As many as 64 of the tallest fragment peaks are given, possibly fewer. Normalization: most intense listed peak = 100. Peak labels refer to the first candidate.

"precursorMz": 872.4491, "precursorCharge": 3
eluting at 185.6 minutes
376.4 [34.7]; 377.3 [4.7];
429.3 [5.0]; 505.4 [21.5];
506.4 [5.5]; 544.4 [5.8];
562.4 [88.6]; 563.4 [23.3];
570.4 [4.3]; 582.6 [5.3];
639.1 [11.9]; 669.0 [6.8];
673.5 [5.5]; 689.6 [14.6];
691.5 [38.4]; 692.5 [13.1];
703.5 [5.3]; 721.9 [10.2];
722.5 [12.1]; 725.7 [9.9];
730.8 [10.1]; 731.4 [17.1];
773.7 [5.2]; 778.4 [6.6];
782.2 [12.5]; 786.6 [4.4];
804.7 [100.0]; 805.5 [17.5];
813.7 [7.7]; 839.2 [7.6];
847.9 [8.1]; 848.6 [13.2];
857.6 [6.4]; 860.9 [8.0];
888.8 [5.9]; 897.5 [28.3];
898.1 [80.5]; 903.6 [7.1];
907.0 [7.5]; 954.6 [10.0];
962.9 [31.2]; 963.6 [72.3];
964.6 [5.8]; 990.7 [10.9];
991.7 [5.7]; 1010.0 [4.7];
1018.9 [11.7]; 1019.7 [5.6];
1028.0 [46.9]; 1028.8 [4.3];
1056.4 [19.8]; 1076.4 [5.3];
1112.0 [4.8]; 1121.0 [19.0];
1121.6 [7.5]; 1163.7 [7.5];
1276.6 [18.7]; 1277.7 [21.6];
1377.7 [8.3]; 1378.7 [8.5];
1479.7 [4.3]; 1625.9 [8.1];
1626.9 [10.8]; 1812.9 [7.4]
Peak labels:
ion	m/z
y1 +K[TMT6plex]	376.4
y2 +E	505.4
y3 +G	562.4
y4 +E	691.5
y6 +VL	903.6
y7 +S	990.7
b5	703.5
b10	1163.7
b10++	582.6
b11 +L	1276.6
b11++	639.1
b12 +T	1377.7
b12++	689.6
b14 +TF	1625.9
b14++	813.7
b17++ +SVL	962.9
b18++ +E	1028.0
b19++ +G	1056.4
b20++ +E	1121.0
y3-H2O	544.4
y4-H2O	673.5
y5-H2O	786.6
b4-H2O	570.4
b13-H2O++	730.8
b15-H2O++	847.9
b16-H2O++	897.5
y5 or b14-H2O++	804.7
y1 13C	377.3
y2 13C	506.4
y3 13C	563.4
y4 13C	692.5
y7 13C	991.7
b12 13C	1378.7
Assignment: [TMT6plex]-SASLDN[Deamidated]GGC[Carbamidomethyl]ALTTFSVLEGEK[TMT6plex] [strong, 90%]
Formula: C106[13C]8H185N25[15N]2O40S | Monoisotopic mass: 2614.3202 Da | Precursor error: +2.0 ppm | Species: Homo sapiens | Residues whose order the peaks leave open: S1-D5, N6-A10, T13-F14, V16-L17

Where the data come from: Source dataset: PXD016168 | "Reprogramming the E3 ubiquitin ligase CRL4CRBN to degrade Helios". Sample from Homo sapiens. Sample details: run type: fraction series; strain: Jurkat; material: cells; health: T-cell acute lymphoblastic leukemia cell line; time: 4 hours; tmt channels: vehicle (DMSO) x3, ALV1 1 µM, ALV2 1 µM; fraction: 20. Peptides were generated by digestion with trypsin. The peptide ions were fragmented by CID; the mass spectrometer was Orbitrap Fusion Lumos. Fragments were measured at unit resolution, so match them within 0.5 m/z.